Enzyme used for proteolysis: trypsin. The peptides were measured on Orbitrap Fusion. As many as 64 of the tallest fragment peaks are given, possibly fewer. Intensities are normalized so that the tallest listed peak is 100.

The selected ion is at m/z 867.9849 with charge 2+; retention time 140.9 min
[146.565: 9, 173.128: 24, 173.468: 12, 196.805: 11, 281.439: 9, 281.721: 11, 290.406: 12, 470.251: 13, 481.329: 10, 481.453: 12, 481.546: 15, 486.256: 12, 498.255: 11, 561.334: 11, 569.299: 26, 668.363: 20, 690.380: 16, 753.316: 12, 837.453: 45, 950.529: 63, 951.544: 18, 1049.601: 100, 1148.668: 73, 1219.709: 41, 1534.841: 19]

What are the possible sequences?
TVSDLAVVLFETATLR
Posterior probability: 99%
Other candidates: none close

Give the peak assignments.
561.334 is y5 | 690.380 is y6 | 837.453 is y7 | 950.529 is y8 | 1049.601 is y9 | 1148.668 is y10 | 1219.709 is y11 | 1534.841 is y14 | 498.255 is b5-H2O | 569.299 is b6-H2O | 668.363 is b7-H2O | 173.128 is a2

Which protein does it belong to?
Endoplasmin (HSP90B1, Q29092), residues 709 to 724; it is shared, with other genes numbering 4.